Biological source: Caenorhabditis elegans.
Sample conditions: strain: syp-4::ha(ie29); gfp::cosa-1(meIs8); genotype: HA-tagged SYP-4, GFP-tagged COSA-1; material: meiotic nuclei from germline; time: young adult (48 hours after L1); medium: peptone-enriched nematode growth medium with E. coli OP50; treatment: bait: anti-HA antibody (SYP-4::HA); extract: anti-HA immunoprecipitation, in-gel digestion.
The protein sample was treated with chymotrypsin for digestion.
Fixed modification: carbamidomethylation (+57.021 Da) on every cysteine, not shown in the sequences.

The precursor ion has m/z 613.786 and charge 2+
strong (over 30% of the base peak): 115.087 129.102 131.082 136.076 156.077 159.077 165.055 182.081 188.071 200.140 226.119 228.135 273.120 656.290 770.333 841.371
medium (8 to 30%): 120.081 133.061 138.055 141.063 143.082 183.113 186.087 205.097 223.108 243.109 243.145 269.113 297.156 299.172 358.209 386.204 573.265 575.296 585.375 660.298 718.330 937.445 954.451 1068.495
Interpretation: SANLANKGSDSY
ID confidence: 0.99
Modified residues: none; Chemical formula: C50H79N15O21; Cleavages seen: 7 of 11; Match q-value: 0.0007; Source protein: Disorganized muscle protein 1 (dim-1, Q18066); Measured neutral mass: 1225.557 Da
Annotated peaks:
m/z 131.082: a2
m/z 136.076: imm. Y
m/z 159.077: b2
m/z 182.081: y1
m/z 186.087: int AN
m/z 200.140: int NL-CO
m/z 228.135: int NL
m/z 243.145: int NK
m/z 269.113: y2
m/z 273.120: b3
m/z 299.172: int ANL
m/z 358.209: a4
m/z 386.204: b4
m/z 656.290: y6
m/z 770.333: y7
m/z 841.371: y8
m/z 954.451: y9
m/z 1068.495: y10